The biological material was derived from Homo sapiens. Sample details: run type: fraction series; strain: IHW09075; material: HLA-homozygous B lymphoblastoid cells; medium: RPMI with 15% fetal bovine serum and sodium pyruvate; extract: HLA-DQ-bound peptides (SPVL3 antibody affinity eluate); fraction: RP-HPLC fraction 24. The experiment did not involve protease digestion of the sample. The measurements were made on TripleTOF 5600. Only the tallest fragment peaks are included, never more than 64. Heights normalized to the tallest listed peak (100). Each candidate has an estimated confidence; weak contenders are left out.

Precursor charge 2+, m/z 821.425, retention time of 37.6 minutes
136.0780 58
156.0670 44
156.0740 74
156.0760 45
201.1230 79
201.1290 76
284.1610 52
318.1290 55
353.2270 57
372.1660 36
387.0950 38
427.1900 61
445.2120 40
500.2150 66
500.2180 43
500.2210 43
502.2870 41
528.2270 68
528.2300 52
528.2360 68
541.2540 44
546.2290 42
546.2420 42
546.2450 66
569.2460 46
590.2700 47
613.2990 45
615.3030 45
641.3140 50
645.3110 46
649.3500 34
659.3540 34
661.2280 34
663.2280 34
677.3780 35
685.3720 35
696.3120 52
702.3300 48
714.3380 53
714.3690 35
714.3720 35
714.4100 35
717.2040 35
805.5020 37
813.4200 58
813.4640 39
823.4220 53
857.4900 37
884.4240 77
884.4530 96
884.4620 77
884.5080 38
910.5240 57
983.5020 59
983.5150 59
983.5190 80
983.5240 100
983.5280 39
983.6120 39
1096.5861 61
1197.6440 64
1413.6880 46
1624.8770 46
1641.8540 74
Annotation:
mz,ion
156.0760,y1+
500.2150,y5+
613.2990,y6+
714.3380,y7+
813.4200,y8+
884.4530,y9+
983.5150,y10+
1096.5861,y11+
1197.6440,y12+
1413.6880,y14+
546.2420,b5+
696.3120,y7-H2O+
427.1900,b4-H2O+
528.2300,b5-H2O+
641.3140,b6-H2O+
910.5240,b9-H2O+
201.1230,a2+
318.1290,int(TDT)
Candidates, best first: {"DITDTLVAVTISEGAH": "very strong, 99%"}
Modified residues: none
Formula: C70H116N18O27
Theoretical neutral mass: 1640.8257 Da
Bonds covered: 10 of 15
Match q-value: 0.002
Observed mass: 1640.835 Da